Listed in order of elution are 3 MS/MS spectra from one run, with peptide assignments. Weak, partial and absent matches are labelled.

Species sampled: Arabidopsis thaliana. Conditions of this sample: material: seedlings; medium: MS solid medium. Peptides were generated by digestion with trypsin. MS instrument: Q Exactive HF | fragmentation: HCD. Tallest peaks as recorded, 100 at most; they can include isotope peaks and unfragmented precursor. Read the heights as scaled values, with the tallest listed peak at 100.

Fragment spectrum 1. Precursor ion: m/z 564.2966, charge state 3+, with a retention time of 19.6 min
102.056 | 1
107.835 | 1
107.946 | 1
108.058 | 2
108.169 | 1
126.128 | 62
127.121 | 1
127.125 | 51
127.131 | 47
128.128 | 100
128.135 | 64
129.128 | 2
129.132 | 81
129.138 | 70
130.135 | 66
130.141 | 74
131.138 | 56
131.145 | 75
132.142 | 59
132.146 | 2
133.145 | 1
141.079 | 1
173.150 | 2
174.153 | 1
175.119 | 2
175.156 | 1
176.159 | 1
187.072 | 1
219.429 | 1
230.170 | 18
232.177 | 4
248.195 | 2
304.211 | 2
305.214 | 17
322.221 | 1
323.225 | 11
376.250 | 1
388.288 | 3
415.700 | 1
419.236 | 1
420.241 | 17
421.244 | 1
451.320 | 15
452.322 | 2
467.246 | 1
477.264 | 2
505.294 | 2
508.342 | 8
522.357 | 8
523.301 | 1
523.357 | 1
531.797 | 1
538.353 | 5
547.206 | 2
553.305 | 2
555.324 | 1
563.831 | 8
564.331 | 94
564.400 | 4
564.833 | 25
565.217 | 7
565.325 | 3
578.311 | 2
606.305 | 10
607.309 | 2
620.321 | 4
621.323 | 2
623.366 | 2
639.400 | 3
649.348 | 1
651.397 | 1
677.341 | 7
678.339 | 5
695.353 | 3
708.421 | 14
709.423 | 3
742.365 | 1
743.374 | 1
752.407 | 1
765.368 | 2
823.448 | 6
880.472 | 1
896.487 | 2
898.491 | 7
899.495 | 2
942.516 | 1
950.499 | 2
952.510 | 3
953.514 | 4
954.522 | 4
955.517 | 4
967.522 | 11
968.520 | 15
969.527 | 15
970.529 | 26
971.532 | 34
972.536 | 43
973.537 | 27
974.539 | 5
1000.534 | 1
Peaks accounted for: 451.320 y1 +K(tmtpro); 538.353 y2 +S; 639.400 y3 +T; 420.241 b1 +(tmtpro)-N(deam); 765.368 b6; 102.056 imm(E); 305.214 cleaved tag; 126.128 tag reporter; 127.121 tag reporter; 127.125 tag reporter; 127.131 tag reporter; 128.128 tag reporter; 128.135 tag reporter; 129.128 tag reporter; 129.132 tag reporter; 129.138 tag reporter; 130.135 tag reporter; 130.141 tag reporter; 131.138 tag reporter; 131.145 tag reporter; 132.142 tag reporter; 132.146 tag reporter; 133.145 tag reporter; 421.244 b1 M+1; 452.322 y1 M+1
Match: (tmtpro)-N(deam)SGGGSTGETSK(tmtpro)
Chance of being right: 80%

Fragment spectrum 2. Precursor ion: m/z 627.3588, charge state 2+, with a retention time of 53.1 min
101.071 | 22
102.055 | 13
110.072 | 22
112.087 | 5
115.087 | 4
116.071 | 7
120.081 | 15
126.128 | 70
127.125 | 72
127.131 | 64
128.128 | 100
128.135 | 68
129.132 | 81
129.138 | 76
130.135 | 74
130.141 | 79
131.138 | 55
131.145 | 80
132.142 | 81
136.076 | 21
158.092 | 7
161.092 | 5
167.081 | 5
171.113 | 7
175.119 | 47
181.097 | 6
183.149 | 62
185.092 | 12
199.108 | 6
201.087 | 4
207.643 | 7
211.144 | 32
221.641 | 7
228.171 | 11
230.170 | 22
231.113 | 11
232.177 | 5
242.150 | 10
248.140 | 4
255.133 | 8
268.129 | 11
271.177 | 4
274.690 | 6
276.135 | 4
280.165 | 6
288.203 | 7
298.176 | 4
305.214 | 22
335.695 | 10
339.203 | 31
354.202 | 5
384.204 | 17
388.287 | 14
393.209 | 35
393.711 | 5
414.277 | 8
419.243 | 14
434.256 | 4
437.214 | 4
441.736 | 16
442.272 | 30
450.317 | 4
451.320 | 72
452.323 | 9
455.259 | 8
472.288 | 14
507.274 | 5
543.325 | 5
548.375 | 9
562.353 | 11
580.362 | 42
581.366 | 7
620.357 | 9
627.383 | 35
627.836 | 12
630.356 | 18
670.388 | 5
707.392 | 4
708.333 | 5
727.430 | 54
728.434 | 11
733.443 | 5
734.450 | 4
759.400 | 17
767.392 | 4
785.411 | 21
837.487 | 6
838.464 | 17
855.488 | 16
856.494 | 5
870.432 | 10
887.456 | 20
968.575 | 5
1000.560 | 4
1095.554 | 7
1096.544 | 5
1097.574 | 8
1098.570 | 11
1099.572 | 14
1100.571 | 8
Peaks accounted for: 451.320 y1 +K(tmtpro); 580.362 y2 +E; 727.430 y3 +F; 855.488 y4 +Q; 968.575 y5 +L; 562.353 y2-H2O; 838.464 y4-NH3; 419.243 y4-H2O++; 268.129 b3-H2O; 161.092 a2; 280.165 int. SPL-H2O; 298.176 int. SPL; 339.203 int. PLQ; 101.071 imm(Q); 102.055 imm(E); 120.081 imm(F); 305.214 cleaved tag; 126.128 tag reporter; 127.125 tag reporter; 127.131 tag reporter; 128.128 tag reporter; 128.135 tag reporter; 129.132 tag reporter; 129.138 tag reporter; 130.135 tag reporter; 130.141 tag reporter; 131.138 tag reporter; 131.145 tag reporter; 132.142 tag reporter; 452.323 y1 M+1; 581.366 y2 M+1; 728.434 y3 M+1; 856.494 y4 M+1
Match: TSPLQFEK(tmtpro)
Chance of being right: 99%
Bond coverage: 5 of 7

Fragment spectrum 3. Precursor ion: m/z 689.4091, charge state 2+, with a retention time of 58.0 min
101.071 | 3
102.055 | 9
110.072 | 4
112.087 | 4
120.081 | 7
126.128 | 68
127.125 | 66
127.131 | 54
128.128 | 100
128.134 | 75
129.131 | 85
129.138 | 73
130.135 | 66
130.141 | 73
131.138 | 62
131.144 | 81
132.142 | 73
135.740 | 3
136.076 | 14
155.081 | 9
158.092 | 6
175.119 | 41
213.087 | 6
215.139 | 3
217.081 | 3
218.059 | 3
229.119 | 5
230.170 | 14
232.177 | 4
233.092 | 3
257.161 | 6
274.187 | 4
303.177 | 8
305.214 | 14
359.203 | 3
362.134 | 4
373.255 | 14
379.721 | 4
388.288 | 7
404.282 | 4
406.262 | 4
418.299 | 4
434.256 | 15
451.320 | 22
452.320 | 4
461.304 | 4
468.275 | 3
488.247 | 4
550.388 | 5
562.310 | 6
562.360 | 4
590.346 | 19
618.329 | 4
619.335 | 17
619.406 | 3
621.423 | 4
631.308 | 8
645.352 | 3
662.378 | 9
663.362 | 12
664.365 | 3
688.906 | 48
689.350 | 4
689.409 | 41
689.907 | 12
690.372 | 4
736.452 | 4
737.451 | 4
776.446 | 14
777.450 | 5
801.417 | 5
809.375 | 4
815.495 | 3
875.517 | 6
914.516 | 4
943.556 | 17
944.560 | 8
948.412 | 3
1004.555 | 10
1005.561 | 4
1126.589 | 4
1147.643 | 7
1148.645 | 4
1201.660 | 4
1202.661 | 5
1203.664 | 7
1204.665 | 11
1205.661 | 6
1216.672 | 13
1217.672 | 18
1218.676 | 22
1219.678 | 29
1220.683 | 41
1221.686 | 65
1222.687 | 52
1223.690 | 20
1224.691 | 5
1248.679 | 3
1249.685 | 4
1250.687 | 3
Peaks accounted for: 175.119 y1 +R; 274.187 y2 +V; 373.255 y3 +V; 815.495 y7; 943.556 y9 +GA; 434.256 b1 +(tmtpro)-E; 562.310 b3 +GA; 663.362 b4 +T; 776.446 b5 +L; 875.517 b6 +V; 1004.555 b7 +E; 158.092 y1-NH3; 257.161 y2-NH3; 645.352 b4-H2O; 406.262 a1; 688.906 precursor++; 102.055 imm(E); 112.087 imm(R-NH3); 305.214 cleaved tag; 126.128 tag reporter; 127.125 tag reporter; 127.131 tag reporter; 128.128 tag reporter; 128.134 tag reporter; 129.131 tag reporter; 129.138 tag reporter; 130.135 tag reporter; 130.141 tag reporter; 131.138 tag reporter; 131.144 tag reporter; 132.142 tag reporter; 664.365 b4 M+1; 689.409 precursor++ M+1; 689.907 precursor++ M+2; 777.450 b5 M+1; 944.560 y9 M+1; 1005.561 b7 M+1
Match: (tmtpro)-EGATLVEVVR isolated at M+1
Chance of being right: 99%
Bond coverage: 8 of 9